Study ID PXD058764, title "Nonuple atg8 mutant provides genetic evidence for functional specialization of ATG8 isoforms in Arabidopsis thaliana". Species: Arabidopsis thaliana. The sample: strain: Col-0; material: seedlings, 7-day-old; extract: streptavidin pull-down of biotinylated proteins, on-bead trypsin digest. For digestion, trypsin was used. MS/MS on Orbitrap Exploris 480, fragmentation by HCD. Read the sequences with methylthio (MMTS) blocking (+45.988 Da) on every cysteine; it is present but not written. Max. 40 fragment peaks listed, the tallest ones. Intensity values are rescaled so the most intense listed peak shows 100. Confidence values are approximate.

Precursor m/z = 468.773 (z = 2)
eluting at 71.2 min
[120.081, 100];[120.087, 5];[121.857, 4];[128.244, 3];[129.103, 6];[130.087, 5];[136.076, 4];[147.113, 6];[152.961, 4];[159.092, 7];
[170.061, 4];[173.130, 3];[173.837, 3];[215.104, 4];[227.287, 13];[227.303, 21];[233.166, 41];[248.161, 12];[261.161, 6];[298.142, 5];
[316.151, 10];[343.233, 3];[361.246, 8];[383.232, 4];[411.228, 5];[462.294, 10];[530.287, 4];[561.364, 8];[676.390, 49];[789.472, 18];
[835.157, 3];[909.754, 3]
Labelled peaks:
120.081,immonium F
129.103,y_1-H2O
130.087,y_1-NH3
147.113,y_1
215.104,DV internal
233.166,a_2
248.161,y_2
261.161,b_2
298.142,DVT-H2O internal
316.151,DVT internal
343.233,y_3-H2O
361.246,y_3
462.294,y_4
561.364,y_5
676.390,y_6
789.472,y_7
Top candidate: FLDVTLTK (99%)
PTMs: none
Backbone bonds with an ion: 7 of 7
Neutral mass: 935.531 Da
Stretches of unproven order: none